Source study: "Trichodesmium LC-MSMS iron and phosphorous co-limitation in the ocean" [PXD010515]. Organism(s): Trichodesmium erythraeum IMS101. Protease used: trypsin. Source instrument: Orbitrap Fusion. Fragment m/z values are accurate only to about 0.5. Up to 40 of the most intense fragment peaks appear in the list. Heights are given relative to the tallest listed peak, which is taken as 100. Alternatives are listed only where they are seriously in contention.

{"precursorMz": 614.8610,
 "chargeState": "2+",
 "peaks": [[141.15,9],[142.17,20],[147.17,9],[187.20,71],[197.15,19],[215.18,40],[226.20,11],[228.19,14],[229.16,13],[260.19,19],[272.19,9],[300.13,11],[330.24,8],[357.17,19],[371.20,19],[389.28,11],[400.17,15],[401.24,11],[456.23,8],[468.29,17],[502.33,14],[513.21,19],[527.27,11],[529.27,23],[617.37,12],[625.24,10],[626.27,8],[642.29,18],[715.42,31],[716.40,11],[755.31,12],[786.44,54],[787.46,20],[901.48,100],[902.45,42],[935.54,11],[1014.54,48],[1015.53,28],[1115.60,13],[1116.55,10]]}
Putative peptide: LTIDAVNLEIK - confident, 99%
Formula: C55H97N13O18 | Monoisotopic mass: 1227.7075 Da | Source protein: Aminopeptidase N (Tery_0295, Q119P9) | Protein's organism: Trichodesmium erythraeum | Precursor neutral mass: 1227.707 Da | Stretches of unproven order: V6-N7
Ion assignments: y1 (147.17), y2 (260.19), y3 (389.28), y4 (502.33), y6 (715.42), y7 (786.44), y8 (901.48), y9 (1014.54), y10 (1115.60), b2 (215.18), y3-H2O (371.20), b2-H2O (197.15), a2 (187.20), a3 (300.13), y6 isotope (716.40), y7 isotope (787.46), y8 isotope (902.45), y9 isotope (1015.53), y10 isotope (1116.55)